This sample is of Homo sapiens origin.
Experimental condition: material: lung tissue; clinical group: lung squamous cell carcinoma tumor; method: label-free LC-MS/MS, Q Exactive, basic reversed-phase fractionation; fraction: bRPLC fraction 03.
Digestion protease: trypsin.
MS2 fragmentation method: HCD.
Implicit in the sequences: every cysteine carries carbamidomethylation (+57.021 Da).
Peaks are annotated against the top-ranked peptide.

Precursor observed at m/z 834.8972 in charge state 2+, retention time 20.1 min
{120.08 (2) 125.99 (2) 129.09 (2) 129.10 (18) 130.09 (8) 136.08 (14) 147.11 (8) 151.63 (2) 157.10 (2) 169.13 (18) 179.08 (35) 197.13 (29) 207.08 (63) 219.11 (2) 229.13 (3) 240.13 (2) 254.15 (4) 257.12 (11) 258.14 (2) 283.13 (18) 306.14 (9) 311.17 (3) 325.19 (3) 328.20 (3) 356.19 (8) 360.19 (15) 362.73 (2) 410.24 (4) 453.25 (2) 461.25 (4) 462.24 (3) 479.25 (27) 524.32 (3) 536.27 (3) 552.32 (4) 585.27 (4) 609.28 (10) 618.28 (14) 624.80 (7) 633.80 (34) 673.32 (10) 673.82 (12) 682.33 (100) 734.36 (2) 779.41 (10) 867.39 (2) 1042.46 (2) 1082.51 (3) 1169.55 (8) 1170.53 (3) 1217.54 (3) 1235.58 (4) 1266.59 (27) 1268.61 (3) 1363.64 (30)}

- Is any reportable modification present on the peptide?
  Yes, report carbamylation on the N-terminus.

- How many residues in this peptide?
  Residue count: 14.

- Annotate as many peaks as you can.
  147.11 y1
536.27 y4
779.41 y6
1082.51 y9
1169.55 y10
1266.59 y11
633.80 y11(2+)
1363.64 y12
682.33 y12(2+)
207.08 b1
306.14 b2
129.10 y1-H2O
130.09 y1-NH3
258.14 y2-H2O
624.80 y11-H2O(2+)
673.32 y12-H2O(2+)
179.08 a1
169.13 internal VP-CO
197.13 internal VP
136.08 immonium Y
673.82 y12-H2O(2+) M+1

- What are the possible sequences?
  [+43.0058]-YVPPSSTDRSPYEK (confidence 0.99)

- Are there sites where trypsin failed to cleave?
  1 missed, following R9.

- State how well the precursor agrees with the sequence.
  The m/z should be 834.8968 in theory, so the error is +0.4 ppm.

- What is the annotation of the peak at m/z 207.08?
  m/z 207.08 is b1: the first residue (Y), charge 1+.

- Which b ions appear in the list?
  b1 and b2.